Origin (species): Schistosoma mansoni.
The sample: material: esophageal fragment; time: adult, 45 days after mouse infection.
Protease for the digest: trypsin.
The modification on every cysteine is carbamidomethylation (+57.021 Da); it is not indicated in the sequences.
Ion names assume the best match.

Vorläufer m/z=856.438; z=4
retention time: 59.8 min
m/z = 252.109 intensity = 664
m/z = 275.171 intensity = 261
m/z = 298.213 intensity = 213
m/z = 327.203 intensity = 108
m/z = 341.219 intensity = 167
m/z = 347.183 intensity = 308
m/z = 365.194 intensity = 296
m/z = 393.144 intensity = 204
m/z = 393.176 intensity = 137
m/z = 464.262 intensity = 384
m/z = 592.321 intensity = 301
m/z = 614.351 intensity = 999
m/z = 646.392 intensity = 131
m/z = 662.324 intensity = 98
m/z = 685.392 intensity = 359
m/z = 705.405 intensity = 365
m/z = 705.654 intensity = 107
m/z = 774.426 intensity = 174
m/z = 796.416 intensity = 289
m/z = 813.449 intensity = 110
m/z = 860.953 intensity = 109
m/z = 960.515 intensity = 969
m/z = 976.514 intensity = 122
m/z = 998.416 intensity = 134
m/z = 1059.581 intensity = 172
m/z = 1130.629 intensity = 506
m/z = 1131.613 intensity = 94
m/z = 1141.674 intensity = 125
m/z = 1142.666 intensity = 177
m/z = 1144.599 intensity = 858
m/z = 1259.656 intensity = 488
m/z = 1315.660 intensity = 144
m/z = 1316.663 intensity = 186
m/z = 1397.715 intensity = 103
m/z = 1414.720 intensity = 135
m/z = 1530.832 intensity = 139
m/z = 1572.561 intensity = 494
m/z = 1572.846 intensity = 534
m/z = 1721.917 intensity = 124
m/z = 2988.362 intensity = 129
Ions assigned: 275.171 y_3+ +AGK, 614.351 y_6+ +PLE, 685.392 y_7+ +A, 813.449 y_8+ +Q, 960.515 y_9+ +F, 1059.581 y_10+ +V, 1130.629 y_11+ +A, 1259.656 y_12+ +E, 860.953 y_16++, 252.109 b_2+ +HN, 365.194 b_3+ +L, 464.262 b_4+ +V, 592.321 b_5+ +Q, 705.405 b_6+ +I, 796.416 y_8-NH3+, 347.183 b_3-H2O+, 774.426 b_7-H2O+, 327.203 internal-NLV, 341.219 internal-LVQ, 662.324 internal-PNIHEA
Peptide call: HNLVQISPEVGEHFDPNIHEAVFQAPLEAGK
ID confidence: 0.90
Formula: C154H232N42O47; Intensity explained: 62%; Bond coverage: 14 of 30; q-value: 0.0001; Protein match: GrpE protein homolog (A0A3Q0KGT2); Location: 162-192; Species: Schistosoma mansoni; Precursor neutral mass: 3421.723 Da; Stretches of unproven order: H1-N2, S7-D15, P16-H19, P26-E28, A29-K31